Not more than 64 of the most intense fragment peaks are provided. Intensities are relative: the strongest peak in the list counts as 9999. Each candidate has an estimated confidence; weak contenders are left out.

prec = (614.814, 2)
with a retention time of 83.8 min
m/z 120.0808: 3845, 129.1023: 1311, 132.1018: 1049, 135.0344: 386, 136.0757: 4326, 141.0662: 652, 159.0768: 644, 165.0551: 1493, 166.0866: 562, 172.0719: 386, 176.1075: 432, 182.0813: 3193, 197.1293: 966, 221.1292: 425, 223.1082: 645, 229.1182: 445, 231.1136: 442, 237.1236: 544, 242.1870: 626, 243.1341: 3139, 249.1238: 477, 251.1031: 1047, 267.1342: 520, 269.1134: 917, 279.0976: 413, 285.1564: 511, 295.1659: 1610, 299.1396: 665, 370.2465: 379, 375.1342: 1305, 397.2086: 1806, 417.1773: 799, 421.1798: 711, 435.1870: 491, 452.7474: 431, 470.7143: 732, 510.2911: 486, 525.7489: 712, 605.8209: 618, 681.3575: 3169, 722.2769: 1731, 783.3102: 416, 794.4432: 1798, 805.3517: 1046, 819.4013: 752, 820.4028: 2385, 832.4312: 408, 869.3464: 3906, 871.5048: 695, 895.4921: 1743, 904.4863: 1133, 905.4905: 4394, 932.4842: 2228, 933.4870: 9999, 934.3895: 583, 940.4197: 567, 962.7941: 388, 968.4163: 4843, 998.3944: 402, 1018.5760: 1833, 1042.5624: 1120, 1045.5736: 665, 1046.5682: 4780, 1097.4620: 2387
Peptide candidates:
1) GEFTLGNIKSY	near certain
Formula: C56H85N13O18 | Cleavages seen: 8 of 10 | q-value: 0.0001 | Protein match: Neutrophil gelatinase-associated lipocalin (LCN2, P80188) | Residues: 110-120 | Precursor neutral mass: 1227.613 Da
Peak labels: 182.0813 [y1 +Y]; 269.1134 [y2 +S]; 397.2086 [y3 +K]; 510.2911 [y4 +I]; 681.3575 [y6 +GN]; 794.4432 [y7 +L]; 895.4921 [y8 +T]; 1042.5624 [y9 +F]; 435.1870 [b4]; 832.4312 [b8]; 251.1031 [y2-H2O]; 417.1773 [b4-H2O]; 159.0768 [a2]; 285.1564 [internal LGN]; 120.0808 [Imm-F]; 136.0757 [Imm-Y]

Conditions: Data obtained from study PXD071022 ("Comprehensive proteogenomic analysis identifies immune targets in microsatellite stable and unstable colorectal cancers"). The biological source of the sample is Homo sapiens. Sample conditions: material: primary tumor tissue (sigmoid colon); clinical group: colon adenocarcinoma; extract: HLA class I peptides (W6/32 immunoprecipitation). No enzymatic digestion preceded the measurement of these peptides. Data acquired on Orbitrap Ascend.